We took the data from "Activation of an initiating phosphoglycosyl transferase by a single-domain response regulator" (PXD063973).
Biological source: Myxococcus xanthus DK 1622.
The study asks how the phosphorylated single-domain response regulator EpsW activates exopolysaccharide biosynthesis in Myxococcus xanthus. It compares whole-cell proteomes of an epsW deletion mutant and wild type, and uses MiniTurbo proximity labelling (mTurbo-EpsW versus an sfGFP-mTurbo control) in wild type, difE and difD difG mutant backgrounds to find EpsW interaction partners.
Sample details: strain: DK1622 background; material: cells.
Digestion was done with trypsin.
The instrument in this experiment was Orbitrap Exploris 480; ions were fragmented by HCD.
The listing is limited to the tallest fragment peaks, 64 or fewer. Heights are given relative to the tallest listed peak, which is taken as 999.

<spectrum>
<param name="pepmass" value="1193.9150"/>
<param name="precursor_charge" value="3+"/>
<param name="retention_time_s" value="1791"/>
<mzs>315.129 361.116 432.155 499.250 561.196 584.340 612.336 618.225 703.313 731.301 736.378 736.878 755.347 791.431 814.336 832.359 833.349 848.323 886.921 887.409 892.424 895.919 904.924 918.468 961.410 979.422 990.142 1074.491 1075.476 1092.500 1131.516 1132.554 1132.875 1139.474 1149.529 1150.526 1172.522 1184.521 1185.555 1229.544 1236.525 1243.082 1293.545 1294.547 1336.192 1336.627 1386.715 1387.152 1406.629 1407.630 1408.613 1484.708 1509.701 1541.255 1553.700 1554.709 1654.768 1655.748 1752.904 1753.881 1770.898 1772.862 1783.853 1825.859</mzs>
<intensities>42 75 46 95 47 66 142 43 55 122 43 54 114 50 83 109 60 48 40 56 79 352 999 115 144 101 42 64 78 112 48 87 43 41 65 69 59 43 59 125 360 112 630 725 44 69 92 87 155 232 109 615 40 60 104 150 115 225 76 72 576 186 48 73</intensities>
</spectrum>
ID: LAGEQLPVTWGGESWGKPGESSDKYEPESAFIK (0.60)
Precursor neutral mass: 3578.723 Da
Explained peaks: {"791.431": "y7", "1783.853": "y16", "892.424": "y16 2+", "1243.082": "y23 2+", "1484.708": "y27 2+", "1541.255": "y28 2+", "499.250": "b5", "612.336": "b6", "584.340": "a6"}
Probable co-eluting peptide: AC(cam)EAEGLTFIGPPASAMDSM(ox)GEK/2 at m/z 1193.02, with b3 361.116, b4 432.155, b5 561.196, b7 731.301, b9 979.422, b10 1092.500, y11 1139.474, b11 1149.529, y12 1236.525, y13 1293.545, y14 1406.629, y15 1553.700